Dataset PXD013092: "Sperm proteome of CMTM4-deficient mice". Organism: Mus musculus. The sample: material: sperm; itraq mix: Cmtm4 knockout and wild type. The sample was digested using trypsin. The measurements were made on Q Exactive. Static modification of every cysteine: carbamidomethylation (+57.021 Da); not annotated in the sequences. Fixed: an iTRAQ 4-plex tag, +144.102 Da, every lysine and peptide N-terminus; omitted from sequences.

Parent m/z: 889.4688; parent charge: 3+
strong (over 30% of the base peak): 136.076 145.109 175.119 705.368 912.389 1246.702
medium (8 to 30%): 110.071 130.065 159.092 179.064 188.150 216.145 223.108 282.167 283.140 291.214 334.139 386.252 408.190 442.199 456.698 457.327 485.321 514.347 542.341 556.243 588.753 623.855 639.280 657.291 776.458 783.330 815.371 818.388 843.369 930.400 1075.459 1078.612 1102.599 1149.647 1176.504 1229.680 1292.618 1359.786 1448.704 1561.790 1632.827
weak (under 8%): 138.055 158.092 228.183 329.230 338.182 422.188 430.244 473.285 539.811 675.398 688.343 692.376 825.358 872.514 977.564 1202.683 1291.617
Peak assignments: {"175.119": "y_1 +R", "705.368": "y_6", "977.564": "y_7 +K", "1078.612": "y_8 +T", "539.811": "y_8++", "1149.647": "y_9 +A", "1246.702": "y_10 +P", "623.855": "y_10++", "1359.786": "y_11 +I", "282.167": "b_1 +H", "442.199": "b_2 +C", "556.243": "b_3 +N", "657.291": "b_4 +T", "843.369": "b_5 +W", "422.188": "b_5++", "930.400": "b_6 +S", "158.092": "y_1-NH3", "688.343": "y_6-NH3", "1229.680": "y_10-NH3", "639.280": "b_4-H2O", "825.358": "b_5-H2O", "912.389": "b_6-H2O", "456.698": "b_6-H2O++", "1075.459": "b_7-H2O", "1176.504": "b_8-H2O", "588.753": "b_8-H2O++", "815.371": "a_5", "283.140": "PGQ internal", "542.341": "PATK internal", "110.071": "imm H", "136.076": "imm Y", "159.092": "imm W", "145.109": "intact tag"}
Leading candidate: HCNTWSYTLIPATKPGQFTR
ID confidence: 0.90
PTMs: only the fixed ones
Monoisotopic mass: 2665.3679 Da
Precursor mass error: +6.3 ppm
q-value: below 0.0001
Precursor neutral mass: 2665.385 Da
Order not fixed by the main ion series: Y7-L9, P15-T19